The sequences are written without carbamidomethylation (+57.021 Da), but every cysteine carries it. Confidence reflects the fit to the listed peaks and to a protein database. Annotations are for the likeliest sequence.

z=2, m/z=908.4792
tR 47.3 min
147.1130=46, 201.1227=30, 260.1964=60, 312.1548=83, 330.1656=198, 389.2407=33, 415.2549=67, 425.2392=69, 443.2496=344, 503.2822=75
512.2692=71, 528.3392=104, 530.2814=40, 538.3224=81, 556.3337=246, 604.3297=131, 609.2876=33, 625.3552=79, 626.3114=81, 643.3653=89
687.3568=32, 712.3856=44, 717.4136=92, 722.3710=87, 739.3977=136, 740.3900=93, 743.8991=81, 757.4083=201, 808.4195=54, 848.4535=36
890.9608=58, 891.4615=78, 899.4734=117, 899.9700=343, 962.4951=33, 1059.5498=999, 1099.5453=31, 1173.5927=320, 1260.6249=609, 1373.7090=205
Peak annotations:
m/z 147.11: y1 +K
m/z 260.20: y2 +L
m/z 389.24: y3 +E
m/z 503.28: y4 +N
m/z 604.33: y5 +T
m/z 717.41: y6 +L
m/z 848.45: y7 +M
m/z 962.50: y8 +N
m/z 1059.55: y9 +P
m/z 530.28: y9 2+
m/z 1173.59: y10 +N
m/z 1260.62: y11 +S
m/z 1373.71: y12 +L
m/z 687.36: y12 2+
m/z 743.90: y13 2+ +L
m/z 808.42: y14 2+ +E
m/z 201.12: b2 +LS
m/z 330.17: b3 +E
m/z 443.25: b4 +L
m/z 556.33: b5 +L
m/z 643.37: b6 +S
m/z 757.41: b7 +N
m/z 1099.55: b10 +PNM
m/z 312.15: b3-H2O
m/z 425.24: b4-H2O
m/z 538.32: b5-H2O
m/z 625.36: b6-H2O
m/z 739.40: b7-H2O
m/z 415.25: a4
m/z 528.34: a5
m/z 899.47: precursor-H2O 2+
m/z 899.97: precursor-NH3 2+
Assignment: LSELLSNPNMLTNELK, probability 99%
Elemental formula: C78H134N20O27S; Mass error: -0.5 ppm; Measured neutral mass: 1814.944 Da; Order not shown by the fragments: L1-S2

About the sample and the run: Experimental condition: run type: standard. Ion dissociation was performed by HCD. The peptides are synthetic standards.